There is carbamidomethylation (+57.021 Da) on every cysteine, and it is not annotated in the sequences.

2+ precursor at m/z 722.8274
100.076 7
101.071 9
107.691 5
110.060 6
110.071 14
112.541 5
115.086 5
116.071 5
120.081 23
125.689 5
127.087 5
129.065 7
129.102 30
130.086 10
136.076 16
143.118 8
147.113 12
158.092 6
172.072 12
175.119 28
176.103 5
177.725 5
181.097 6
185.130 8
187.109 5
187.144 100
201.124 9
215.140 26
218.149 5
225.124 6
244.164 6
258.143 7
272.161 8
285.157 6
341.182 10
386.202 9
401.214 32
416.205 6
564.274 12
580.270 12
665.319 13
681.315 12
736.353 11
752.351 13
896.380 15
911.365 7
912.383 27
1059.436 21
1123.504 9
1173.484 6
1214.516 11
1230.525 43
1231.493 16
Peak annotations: no assignments
Putative IDs: no confident match
Neutral mass: 1443.640 Da

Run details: The study's record names Anaerostipes caccae and Pseudoramibacter alactolyticus. The sample: material: cells; time: mid-exponential phase. Digestion of the proteins employed trypsin. For these measurements the instrument was Q Exactive and fragmentation was done by HCD.